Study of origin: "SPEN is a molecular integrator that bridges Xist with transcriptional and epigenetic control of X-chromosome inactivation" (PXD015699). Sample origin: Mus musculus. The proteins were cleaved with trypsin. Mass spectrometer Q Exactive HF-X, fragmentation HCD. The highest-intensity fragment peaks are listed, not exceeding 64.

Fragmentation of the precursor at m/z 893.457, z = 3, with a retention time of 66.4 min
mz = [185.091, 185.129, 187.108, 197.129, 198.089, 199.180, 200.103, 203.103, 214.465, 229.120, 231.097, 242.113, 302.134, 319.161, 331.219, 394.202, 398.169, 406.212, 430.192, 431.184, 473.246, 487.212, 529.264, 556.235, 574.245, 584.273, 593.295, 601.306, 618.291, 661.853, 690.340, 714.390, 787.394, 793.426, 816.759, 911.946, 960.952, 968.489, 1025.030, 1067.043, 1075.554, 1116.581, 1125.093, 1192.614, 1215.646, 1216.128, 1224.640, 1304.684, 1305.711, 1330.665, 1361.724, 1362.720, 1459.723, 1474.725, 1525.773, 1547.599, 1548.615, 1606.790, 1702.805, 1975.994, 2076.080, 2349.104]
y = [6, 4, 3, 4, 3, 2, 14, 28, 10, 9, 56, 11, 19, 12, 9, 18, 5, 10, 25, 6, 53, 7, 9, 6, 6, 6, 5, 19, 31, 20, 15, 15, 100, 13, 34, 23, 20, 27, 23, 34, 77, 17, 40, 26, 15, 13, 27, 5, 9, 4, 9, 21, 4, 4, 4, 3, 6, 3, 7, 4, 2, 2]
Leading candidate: TEAQVTLLAEQGDRLYGLEMERR (0.90)
Modifications: none; Bond coverage: 9 of 22; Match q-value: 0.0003; Observed mass: 2677.349 Da; Stretches of unproven order: T1-E2, A9-D13, R14-E21
Interpreted peaks: [(1075.554, "y18++"), (231.097, "b2+"), (1125.093, "y19++"), (816.759, "y21+++"), (1067.043, "y18-NH3++"), (203.103, "a2+"), (968.489, "y16++"), (1224.640, "y21++"), (430.192, "b4+"), (911.946, "y15++"), (1025.030, "y17++"), (661.853, "y10++"), (302.134, "b3+"), (1116.581, "y19-NH3++"), (200.103, "int. AQ"), (1216.128, "y21-NH3++"), (331.219, "y2+"), (529.264, "b5+"), (1304.684, "y10-H2O+"), (185.129, "int. LA")]